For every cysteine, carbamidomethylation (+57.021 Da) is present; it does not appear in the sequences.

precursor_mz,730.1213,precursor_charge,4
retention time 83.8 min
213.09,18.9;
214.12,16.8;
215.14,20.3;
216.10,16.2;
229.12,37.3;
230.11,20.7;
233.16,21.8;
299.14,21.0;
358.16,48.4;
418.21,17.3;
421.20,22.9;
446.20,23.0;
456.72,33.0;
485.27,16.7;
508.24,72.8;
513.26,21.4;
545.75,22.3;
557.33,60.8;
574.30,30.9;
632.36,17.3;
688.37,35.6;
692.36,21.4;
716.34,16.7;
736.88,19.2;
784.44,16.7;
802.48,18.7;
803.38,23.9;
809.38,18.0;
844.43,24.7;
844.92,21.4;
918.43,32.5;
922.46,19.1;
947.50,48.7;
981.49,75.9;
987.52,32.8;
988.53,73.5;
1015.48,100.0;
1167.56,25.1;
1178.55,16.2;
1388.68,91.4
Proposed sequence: AVVNTIETQPSNFKPLYPDDMPLAEK [very likely]
Mods: none
Molecular formula: C131H205N31O42S
Calculated monoisotopic mass: 2916.4579 Da
Precursor error: -0.6 ppm
Matched intensity: 52%
Precursor neutral mass: 2916.456 Da
Interpreted peaks: internal PD = 213.09, internal VN = 214.12, internal TI = 215.14, internal NT = 216.10, internal TQ = 230.11, internal PSN = 299.14, internal PSNF = 446.20, b5 = 485.27, y9^2 = 508.24, y5 = 557.33, internal PSNFK = 574.30, y6 = 688.37, y8 = 918.43, y17^2 = 981.49, y9 = 1015.48, y10 = 1178.55, y12 = 1388.68

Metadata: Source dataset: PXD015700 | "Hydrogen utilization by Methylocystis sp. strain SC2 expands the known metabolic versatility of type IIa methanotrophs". The origin of the sample is Methylocystis hydrogenophila. Experimental condition: strain: SC2; material: cells. The digest was prepared with trypsin. Spectra from Q Exactive.